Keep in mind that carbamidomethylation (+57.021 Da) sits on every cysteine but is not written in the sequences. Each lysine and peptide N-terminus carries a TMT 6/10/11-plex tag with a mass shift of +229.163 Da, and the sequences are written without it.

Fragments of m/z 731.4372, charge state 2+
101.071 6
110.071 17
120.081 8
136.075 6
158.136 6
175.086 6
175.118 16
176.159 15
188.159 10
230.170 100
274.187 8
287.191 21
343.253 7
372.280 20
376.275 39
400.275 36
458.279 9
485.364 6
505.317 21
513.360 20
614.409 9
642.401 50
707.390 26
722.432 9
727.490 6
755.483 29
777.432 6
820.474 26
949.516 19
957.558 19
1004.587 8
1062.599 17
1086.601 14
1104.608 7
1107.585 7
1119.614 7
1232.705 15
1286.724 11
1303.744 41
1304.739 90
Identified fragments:
imm(Q)	101.071
imm(Y)	136.075
y1	175.118
cleaved tag	230.170
b1	343.253
b2	458.279
p-H2O²⁺	722.432
b5	777.432
y9	1004.587
y10	1119.614
Likeliest peptide: IDVGYLGQVLR (0.85)
Calculated monoisotopic mass: 1460.8554 Da | Mass error: +3.0 ppm | Backbone bonds with an ion: 4 of 10 | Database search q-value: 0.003 | Species: Nematostella vectensis | Observed mass: 1460.860 Da | Order not fixed by the main ion series: V3-Y5, L6-L10

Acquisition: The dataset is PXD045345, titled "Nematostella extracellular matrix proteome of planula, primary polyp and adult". Species: Nematostella vectensis. Recorded for this sample: material: decellularized mesoglea (extracellular matrix). Digestion of the proteins employed trypsin. Mass spectrometer: Q Exactive.